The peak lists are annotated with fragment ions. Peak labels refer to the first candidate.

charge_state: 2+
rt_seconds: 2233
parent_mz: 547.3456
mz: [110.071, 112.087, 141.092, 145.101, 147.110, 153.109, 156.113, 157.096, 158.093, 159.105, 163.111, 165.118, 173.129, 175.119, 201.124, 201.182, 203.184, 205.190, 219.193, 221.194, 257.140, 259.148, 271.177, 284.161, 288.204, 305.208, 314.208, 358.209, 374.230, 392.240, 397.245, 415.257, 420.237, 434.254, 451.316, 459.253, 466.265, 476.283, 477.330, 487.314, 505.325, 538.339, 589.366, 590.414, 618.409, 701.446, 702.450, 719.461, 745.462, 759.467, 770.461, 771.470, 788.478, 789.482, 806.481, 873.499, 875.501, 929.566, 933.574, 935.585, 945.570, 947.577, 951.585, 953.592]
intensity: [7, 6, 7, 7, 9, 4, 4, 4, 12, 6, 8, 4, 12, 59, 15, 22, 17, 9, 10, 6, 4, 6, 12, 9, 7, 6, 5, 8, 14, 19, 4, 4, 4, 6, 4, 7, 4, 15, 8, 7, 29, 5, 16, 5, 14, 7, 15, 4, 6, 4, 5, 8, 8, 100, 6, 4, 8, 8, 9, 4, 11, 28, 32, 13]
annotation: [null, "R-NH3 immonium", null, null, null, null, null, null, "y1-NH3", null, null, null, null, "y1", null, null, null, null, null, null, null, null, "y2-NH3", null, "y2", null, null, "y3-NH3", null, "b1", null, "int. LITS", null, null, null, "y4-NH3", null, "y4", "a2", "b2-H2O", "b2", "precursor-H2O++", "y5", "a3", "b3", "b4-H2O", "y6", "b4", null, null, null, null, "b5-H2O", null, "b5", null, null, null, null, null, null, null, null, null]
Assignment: [iTRAQ8plex]-SLITSIR
How sure: high
Modifications: an iTRAQ 8-plex tag on the N-terminus
Error: -3.9 ppm
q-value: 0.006
Measured neutral mass: 1092.677 Da
Residues the ladder does not order: none

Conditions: The sample originates from Capra hircus. The sample: strain: Anhui white goat; material: ovary; itraq mix: prepubertal and pubertal ovaries. Protease used: trypsin. The instrument was Q Exactive HF.